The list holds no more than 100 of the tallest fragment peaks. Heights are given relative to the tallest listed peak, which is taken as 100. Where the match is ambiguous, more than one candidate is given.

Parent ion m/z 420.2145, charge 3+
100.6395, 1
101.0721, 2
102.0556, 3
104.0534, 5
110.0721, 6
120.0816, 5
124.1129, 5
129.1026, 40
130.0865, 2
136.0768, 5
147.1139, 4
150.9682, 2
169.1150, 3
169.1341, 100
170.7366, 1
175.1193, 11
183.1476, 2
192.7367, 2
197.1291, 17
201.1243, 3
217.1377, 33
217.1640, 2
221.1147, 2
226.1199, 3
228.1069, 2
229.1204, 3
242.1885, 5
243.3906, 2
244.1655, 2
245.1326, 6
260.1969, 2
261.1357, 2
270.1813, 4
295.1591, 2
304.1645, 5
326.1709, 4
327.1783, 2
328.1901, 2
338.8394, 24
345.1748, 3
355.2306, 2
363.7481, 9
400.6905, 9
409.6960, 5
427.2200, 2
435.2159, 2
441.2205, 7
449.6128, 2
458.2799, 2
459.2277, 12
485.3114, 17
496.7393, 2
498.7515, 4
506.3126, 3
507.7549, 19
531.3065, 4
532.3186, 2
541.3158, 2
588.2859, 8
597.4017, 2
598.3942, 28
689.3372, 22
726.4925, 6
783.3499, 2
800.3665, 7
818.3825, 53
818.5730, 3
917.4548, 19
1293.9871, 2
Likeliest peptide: LMPVETFHER, high
Precursor mass error: +3.2 ppm
Intensity explained: 68%
Backbone bonds with an ion: 8 of 9
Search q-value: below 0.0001
Measured neutral mass: 1257.622 Da
Order not shown by the fragments: L1-M2
Annotated peaks:
| m/z | ion |
|---|---|
| 102.0556 | imm(E) |
| 104.0534 | imm(M) |
| 110.0721 | imm(H) |
| 120.0816 | imm(F) |
| 169.1341 | internal PV-28 |
| 175.1193 | y1 |
| 197.1291 | internal PV |
| 201.1243 | internal VE-28 |
| 217.1377 | a2 |
| 221.1147 | y3(2+) |
| 229.1204 | internal VE |
| 245.1326 | b2 |
| 304.1645 | y2 |
| 326.1709 | internal PVE |
| 338.8394 | y8(3+) |
| 345.1748 | y5(2+) |
| 400.6905 | y6-18(2+) |
| 409.6960 | y6(2+) |
| 427.2200 | internal PVET |
| 441.2205 | y3 |
| 459.2277 | y7(2+) |
| 498.7515 | y8-18(2+) |
| 507.7549 | y8(2+) |
| 588.2859 | y4 |
| 689.3372 | y5 |
| 800.3665 | y6-18 |
| 818.3825 | y6 |
| 917.4548 | y7 |

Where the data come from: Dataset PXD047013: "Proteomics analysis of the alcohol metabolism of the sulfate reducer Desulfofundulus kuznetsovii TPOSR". Sampled organism(s): Desulfofundulus sp. TPOSR. Experimental condition: strain: TPOSR (DSM 110707); genome: GCF_011393055.1; material: cells; treatment: lactate (20 mM) as electron donor; time: mid-exponential phase. Digest: trypsin. The instrument in this experiment was Orbitrap Exploris 480; ions were fragmented by HCD.